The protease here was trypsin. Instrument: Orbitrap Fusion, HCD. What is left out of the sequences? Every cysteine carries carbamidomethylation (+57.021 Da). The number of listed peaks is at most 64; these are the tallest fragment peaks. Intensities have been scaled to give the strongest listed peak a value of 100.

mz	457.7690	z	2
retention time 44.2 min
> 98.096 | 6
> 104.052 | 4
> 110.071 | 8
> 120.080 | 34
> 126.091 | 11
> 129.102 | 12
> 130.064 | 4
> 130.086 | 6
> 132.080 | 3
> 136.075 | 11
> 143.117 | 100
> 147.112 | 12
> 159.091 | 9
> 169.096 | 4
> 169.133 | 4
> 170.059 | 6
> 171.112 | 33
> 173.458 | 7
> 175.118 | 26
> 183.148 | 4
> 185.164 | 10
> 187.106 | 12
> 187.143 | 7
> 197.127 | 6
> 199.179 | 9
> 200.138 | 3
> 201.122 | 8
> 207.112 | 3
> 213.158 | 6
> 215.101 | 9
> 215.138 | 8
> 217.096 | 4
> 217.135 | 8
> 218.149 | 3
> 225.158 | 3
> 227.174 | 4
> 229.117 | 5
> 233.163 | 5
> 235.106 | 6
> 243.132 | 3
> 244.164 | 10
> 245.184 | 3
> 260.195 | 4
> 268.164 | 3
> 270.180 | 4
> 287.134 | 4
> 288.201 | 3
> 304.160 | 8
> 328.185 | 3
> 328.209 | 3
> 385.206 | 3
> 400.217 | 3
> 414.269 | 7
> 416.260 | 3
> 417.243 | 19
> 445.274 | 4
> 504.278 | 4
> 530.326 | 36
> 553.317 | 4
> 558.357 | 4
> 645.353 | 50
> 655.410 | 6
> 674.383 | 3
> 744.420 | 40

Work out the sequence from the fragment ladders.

Since the precursor at m/z 457.7690 has charge 2+, its neutral mass is 913.523 Da.

y series, read from the C-terminus, beginning at water plus a proton (19.018):
y1 175.118: +156.100 = R
y2 304.160: +129.042 = E
y3 417.243: +113.083 = L/I
y4 530.326: +113.083 = L/I
y5 645.353: +115.027 = D
y6 744.420: +99.067 = V
Between the last y ion and the whole peptide (MH+): 170.11 = maybe A + V, or G + L/I; order not shown

In the b series, reading runs from the N-terminus and begins at a proton (1.007):
b2 171.112: +170.105 = maybe A + V, or G + L/I; order not shown
b3 270.180: +99.068 = V
b4 385.206: +115.026 = D

The steps fix (170.105 Da)VDLLER, where a mass stands for residues that they leave open. Leu and Ile weigh the same, so both are written L.

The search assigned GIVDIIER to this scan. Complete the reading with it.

170.105 Da is GI, whose residues add up to 170.106.
Peptide mass: 913.523 Da (calculated).

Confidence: 0.99
Explained peaks:
y1: 175.12
y2: 304.16
y3: 417.24
y4: 530.33
y5: 645.35
y6: 744.42
b2: 171.11
b3: 270.18
b4: 385.21
y2-NH3: 287.13
y3-NH3: 400.22
a2: 143.12
internal-IV-CO: 185.16
internal-VD-CO: 187.11
internal-II-CO: 199.18
internal-DI-CO: 201.12
internal-IV: 213.16
internal-VD: 215.10
internal-IE-CO: 215.14
internal-II: 227.17
internal-DI: 229.12
internal-IE: 243.13
internal-IVD: 328.19